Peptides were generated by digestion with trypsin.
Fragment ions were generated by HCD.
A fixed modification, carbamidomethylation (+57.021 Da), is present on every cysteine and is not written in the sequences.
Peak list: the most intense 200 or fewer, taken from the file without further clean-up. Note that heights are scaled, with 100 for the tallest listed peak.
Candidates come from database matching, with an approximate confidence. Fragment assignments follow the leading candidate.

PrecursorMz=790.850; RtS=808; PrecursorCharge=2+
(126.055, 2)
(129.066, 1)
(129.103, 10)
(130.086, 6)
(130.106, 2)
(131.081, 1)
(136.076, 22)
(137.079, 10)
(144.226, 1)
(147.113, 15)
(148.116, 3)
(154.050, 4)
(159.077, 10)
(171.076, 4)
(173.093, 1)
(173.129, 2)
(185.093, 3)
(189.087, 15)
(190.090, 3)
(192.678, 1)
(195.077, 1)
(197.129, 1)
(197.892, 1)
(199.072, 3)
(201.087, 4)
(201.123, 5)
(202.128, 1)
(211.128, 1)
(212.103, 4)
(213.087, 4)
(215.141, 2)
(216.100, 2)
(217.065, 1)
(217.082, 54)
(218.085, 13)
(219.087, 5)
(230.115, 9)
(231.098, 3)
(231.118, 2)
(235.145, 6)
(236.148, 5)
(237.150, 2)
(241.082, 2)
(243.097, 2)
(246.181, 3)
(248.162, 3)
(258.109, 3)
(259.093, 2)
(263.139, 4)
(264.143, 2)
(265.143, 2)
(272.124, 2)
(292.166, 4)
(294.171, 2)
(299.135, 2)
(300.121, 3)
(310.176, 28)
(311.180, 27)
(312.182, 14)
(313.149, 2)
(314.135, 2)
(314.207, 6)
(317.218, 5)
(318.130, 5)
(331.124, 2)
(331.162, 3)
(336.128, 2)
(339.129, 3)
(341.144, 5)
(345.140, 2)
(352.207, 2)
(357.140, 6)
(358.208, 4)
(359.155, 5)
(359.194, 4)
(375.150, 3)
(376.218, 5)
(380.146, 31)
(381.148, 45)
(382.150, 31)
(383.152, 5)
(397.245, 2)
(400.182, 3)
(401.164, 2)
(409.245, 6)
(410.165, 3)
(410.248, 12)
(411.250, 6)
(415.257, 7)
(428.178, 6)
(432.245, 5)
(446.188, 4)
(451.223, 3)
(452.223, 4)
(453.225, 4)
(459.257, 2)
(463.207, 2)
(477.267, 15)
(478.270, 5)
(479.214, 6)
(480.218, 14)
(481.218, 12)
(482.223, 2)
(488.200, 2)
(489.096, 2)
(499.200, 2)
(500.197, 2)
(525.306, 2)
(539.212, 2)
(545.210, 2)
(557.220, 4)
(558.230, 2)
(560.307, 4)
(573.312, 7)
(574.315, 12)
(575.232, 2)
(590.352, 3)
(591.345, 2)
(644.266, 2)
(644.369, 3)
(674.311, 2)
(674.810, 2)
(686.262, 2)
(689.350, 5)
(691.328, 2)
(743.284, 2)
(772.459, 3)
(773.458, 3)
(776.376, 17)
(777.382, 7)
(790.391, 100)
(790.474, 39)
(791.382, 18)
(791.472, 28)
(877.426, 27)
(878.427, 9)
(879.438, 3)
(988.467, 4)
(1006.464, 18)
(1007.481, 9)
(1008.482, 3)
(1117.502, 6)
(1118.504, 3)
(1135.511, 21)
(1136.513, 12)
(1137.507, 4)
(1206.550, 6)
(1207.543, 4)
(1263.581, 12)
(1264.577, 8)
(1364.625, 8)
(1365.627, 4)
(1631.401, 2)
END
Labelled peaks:
217.082  b2
877.426  y8
1135.511  y10
1006.464  y9
776.376  y7
189.087  a2
147.113  y1
218.085  b2 13C
1263.581  y12
1136.513  y10 13C
129.103  y1-H2O
159.077  internal TG
230.115  internal TGA
878.427  y8 13C
1264.577  y12 13C
1364.625  y13
777.382  y7 13C
428.178  b5-H2O
1206.550  y11
357.140  b4-H2O
1117.502  y10-H2O
130.086  y1-NH3
359.155  internal ETGA
432.245  y4
689.350  y6
317.218  y3
219.087  b2 13C2
318.130  b3
560.307  y5
446.188  b5
1365.627  y13 13C
201.087  internal AE
1137.507  y10 13C2
988.467  y9-H2O
213.087  internal ET-H2O
212.103  internal TGA-H2O
557.220  b6-H2O
1207.543  y11 13C
190.090  a2 13C
300.121  b3-H2O
246.181  y2
199.072  b2-H2O
231.098  internal ET
258.109  internal EQ
1118.504  y10-H2O 13C
375.150  b4
148.116  y1 13C
879.438  y8 13C2
686.262  b7-H2O
575.232  b6
345.140  internal SEQ
241.082  internal EE-H2O
259.093  internal EE
231.118  internal TGA 13C
130.106  y1-H2O 13C
173.093  internal AE-CO
129.066  internal GA
131.081  internal TG-CO
Peptide: SETGAEETSEQDAVK - 0.99
Molecular formula: C62H101N17O31
Calculated monoisotopic mass: 1579.6849 Da
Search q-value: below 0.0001
Precursor neutral mass: 1579.685 Da